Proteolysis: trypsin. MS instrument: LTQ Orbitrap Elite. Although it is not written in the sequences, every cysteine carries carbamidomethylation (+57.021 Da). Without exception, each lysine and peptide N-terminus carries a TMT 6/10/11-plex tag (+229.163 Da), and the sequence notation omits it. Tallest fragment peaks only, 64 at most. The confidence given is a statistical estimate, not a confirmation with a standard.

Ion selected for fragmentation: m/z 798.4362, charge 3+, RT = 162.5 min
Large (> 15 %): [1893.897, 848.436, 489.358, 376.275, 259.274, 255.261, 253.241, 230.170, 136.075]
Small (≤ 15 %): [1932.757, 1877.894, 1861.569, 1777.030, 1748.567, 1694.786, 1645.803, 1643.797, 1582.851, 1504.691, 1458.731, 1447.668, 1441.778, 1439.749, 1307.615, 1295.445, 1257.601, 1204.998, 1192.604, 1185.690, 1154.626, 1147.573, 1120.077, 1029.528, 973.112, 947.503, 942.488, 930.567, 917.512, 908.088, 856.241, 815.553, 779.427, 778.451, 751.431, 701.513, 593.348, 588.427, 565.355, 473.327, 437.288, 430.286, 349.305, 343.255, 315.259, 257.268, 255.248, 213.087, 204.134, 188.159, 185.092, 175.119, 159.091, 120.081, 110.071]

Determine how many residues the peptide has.
Residues: 15.

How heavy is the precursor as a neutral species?
2392.287 Da. Working: subtract the proton mass 1.00728 from the m/z, then multiply by 3.

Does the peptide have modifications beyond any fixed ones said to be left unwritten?
Nope.

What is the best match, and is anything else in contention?
ISYWYSYDRDNLVLK, 0.99

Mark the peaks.
Y immonium 136.08 | W immonium 159.09 | intact tag 230.17 | a(1) 315.26 | b(1) 343.26 | y(1) 376.28 | b(2) 430.29 | y(2) 489.36 | a(3) 565.36 | y(3) 588.43 | b(3) 593.35 | y(4) 701.51 | a(4) 751.43 | b(4) 779.43 | y(5) 815.55 | b(5) 942.49 | b(6) 1029.53 | b(8) 1307.62